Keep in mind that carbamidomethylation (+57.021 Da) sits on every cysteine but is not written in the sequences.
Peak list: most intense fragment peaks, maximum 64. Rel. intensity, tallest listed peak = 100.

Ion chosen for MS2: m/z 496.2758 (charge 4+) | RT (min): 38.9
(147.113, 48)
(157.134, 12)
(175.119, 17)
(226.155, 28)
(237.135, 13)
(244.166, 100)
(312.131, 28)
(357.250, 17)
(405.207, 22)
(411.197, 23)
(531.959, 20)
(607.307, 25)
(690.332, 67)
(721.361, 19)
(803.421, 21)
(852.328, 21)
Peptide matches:
  SSHVIPRPHSDVEAILPK - 90%
Modified residues: none | Molecular formula: C88H144N26O26 | Monoisotopic mass: 1981.0745 Da | Explained intensity: 81% | Observed mass: 1981.074 Da
Annotation:
(147.113, 48) y1
(157.134, 12) none
(175.119, 17) none
(226.155, 28) y2-18
(237.135, 13) internal-HV
(244.166, 100) y2
(312.131, 28) b3
(357.250, 17) y3
(405.207, 22) b11^3
(411.197, 23) b4
(531.959, 20) none
(607.307, 25) b11^2
(690.332, 67) internal-PRPHSD
(721.361, 19) b13^2
(803.421, 21) none
(852.328, 21) none

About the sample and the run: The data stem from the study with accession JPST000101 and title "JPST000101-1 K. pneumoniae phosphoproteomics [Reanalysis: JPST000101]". The biological material was derived from Klebsiella pneumoniae. The sample: extract: phosphopeptide enrichment. The enzyme used for digestion was trypsin. Note that the instrument was TripleTOF 5600.